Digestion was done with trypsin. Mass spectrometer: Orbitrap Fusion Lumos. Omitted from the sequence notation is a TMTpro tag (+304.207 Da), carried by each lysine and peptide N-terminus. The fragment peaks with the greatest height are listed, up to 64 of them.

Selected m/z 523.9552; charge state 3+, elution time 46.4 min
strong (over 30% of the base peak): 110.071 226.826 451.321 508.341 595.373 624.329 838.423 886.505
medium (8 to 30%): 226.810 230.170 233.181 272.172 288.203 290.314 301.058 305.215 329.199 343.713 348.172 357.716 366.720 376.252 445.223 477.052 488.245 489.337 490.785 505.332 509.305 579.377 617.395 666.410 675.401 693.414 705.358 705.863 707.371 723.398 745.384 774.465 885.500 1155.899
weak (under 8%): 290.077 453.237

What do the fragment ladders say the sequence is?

In neutral form, the 3+ precursor at m/z 523.9552 has a mass of 1568.844 Da.

Starting from water plus a proton (19.018), the y series reads from the C-terminus:
y1 451.321: +432.303 = K(+304.21)
y2 508.341: +57.020 = G
y3 595.373: +87.032 = S
Difference between MH+ and the last y ion: 974.48 = a gap, not read here

b fragments, read from the N-terminus, starting with one proton (1.007):
b2 509.305: +508.298 = a gap (could be F + G, after taking off the terminal +304.21, in either order)
b3 624.329: +115.024 = perhaps D
b4 723.398: +99.069 = V
b5 838.423: +115.025 = D

Given the precursor mass, the b ion at 838.423 and the y ion at 595.373 break bonds that are 137.06 apart: H

Putting the steps together: [gap 508.298][gap 115.024]VDHSGK. This is not a full sequence.

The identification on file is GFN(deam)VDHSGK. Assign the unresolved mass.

508.298 = (tmtpro)-GF (calculated 508.297)
115.024 = N(deam) (calculated 115.027)
Total: 1568.844 Da calculated, 1568.844 Da from the precursor.

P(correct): 0.99
Peak identities: 451.32 (y1 +K) | 508.34 (y2 +G) | 595.37 (y3 +S) | 366.72 (y4^2 +H) | 509.31 (b2 +GF) | 624.33 (b3 +N(deam)) | 723.40 (b4 +V) | 838.42 (b5 +D) | 488.25 (b6^2 +H) | 357.72 (y4-H2O^2) | 110.07 (immonium H) | 305.22 (cleaved tag)